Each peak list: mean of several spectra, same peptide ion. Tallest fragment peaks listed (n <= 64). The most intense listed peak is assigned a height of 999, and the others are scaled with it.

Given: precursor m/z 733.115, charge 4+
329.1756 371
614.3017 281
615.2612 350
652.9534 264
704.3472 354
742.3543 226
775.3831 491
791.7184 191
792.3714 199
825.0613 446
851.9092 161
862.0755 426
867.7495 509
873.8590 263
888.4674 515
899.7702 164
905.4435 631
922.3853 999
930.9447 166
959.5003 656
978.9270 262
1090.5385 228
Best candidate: SQIQTFLDHHGGPGVQHMALASDDVLR
Probability correct: 90%
Modified residues: none
Theoretical neutral mass: 2928.4301 Da
Backbone bonds with an ion: 10 of 26
Assignments: 704.35 y6+; 775.38 y7+; 888.47 y8+; 959.50 y9+; 1090.54 y10+; 614.30 y11++; 742.35 y21+++; 825.06 y23+++; 867.75 y24+++; 905.44 y25+++; 329.18 b3+; 851.91 b16++

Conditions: The sample is from Zea mays. Fragmentation was carried out by CID.